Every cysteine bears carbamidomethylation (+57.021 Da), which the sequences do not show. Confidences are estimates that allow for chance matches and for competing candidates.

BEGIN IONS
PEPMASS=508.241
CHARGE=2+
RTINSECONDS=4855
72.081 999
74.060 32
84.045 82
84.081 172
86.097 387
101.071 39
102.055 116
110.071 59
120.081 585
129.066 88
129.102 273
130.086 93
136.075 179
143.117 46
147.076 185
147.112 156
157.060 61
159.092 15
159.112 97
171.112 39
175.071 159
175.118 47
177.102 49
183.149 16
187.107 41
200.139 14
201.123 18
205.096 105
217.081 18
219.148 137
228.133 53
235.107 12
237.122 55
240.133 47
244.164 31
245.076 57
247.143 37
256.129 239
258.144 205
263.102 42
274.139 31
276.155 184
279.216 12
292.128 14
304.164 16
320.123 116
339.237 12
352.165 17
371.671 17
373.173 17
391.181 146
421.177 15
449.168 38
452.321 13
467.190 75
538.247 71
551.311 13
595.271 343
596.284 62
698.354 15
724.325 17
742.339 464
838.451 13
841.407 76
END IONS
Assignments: y1+ (147.112); y2+ (276.155); y3+ (391.181); y4+ (538.247); y5+ (595.271); y6+ (742.339); y6++ (371.671); y7+ (841.407); b2+ (175.071); b3+ (274.139); y1-H2O+ (129.102); y1-NH3+ (130.086); y2-H2O+ (258.144); y3-H2O+ (373.173); y6-H2O+ (724.325); b2-H2O+ (157.060); b3-H2O+ (256.129); a2+ (147.076); int. SV-CO (159.112); int. FG-CO (177.102); int. SV (187.107); int. FG (205.096); int. DE-CO (217.081); int. VF-CO (219.148); int. FD-CO (235.107); int. DE (245.076); int. VF (247.143); int. FD (263.102); int. VFG (304.164); int. GFD (320.123); int. FGF (352.165); int. GFDE (449.168); int. FGFD (467.190); immonium V (72.081); immonium E-H2O (84.045); immonium K-NH3 (84.081); immonium E (102.055); immonium F (120.081)
Top hit: SSVFGFDEK, high, 99%
Modified residues: none | Molecular formula: C46H66N10O16 | Matched intensity: 81% | Organism: Mytilus edulis | Neutral mass: 1014.467 Da | Order not fixed by the main ion series: none

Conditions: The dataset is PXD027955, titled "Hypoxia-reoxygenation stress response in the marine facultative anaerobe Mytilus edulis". Organism: Mytilus edulis. Sample conditions: material: digestive gland mitochondria; extract: phosphoprotein enrichment; treatment: hypoxia-reoxygenation (10 min anoxia, 15 min reoxygenation). Proteolysis was carried out with trypsin. The peptides were measured on Q Exactive.